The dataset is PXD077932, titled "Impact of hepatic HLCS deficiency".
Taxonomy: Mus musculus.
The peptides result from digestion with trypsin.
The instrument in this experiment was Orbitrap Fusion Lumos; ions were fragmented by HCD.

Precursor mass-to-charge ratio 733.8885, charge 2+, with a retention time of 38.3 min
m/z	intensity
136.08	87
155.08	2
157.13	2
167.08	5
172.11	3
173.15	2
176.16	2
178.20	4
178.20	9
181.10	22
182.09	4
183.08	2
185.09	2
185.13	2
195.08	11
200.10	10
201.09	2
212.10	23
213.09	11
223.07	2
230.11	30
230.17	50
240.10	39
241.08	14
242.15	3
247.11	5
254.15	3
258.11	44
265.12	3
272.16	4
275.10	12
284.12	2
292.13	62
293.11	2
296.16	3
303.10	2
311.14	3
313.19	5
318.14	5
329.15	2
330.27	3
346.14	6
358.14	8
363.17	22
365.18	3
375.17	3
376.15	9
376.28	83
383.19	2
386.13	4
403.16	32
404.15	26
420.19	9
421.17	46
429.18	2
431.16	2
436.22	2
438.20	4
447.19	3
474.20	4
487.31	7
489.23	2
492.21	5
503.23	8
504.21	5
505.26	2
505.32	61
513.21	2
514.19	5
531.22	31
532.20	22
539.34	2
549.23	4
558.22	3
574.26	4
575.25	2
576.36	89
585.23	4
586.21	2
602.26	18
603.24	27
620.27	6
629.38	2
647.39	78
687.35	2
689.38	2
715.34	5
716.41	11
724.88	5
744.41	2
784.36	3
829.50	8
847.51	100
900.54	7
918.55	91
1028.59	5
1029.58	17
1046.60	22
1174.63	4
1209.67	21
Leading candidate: QEYQALSAAEK[TMT6plex]
Confidence in the match: high
Modified residues: a TMT 6/10/11-plex tag on K11
Precursor mass error: +0.6 ppm
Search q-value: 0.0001
Source protein: Small ribosomal subunit protein mS27 (Mrps27, Q8BK72)
Location: 403-413
Organism: Mus musculus
Precursor neutral mass: 1465.762 Da
Residues whose order the peaks leave open: Q1-E2, L6-S7
Explained peaks: 136.08 (Imm-Y); 157.13 (int. AL-28); 172.11 (int. QA-28); 183.08 (int. AE-18); 185.13 (int. AL); 200.10 (int. QA); 201.09 (int. AE); 230.11 (a2); 230.17 (whole tag); 240.10 (b2-18); 241.08 (b2-17); 254.15 (int. ALS-18); 258.11 (b2); 265.12 (int. EY-28); 272.16 (int. ALS); 275.10 (int. EY-18); 292.13 (int. YQ); 293.11 (int. EY); 313.19 (int. QAL); 363.17 (int. YQA); 376.28 (y1); 403.16 (b3-18); 404.15 (b3-17); 421.17 (b3); 487.31 (y2-18); 492.21 (int. EYQA); 505.32 (y2); 531.22 (b4-18); 532.20 (b4-17); 549.23 (b4); 576.36 (y3); 602.26 (b5-18); 603.24 (b5-17); 620.27 (b5); 629.38 (y4-18); 647.39 (y4); 715.34 (b6-18); 716.41 (y5-18); 724.88 (parent-18^2+); 829.50 (y6-18); 847.51 (y6); 900.54 (y7-18); 918.55 (y7); 1028.59 (y8-18); 1029.58 (y8-17); 1046.60 (y8); 1209.67 (y9)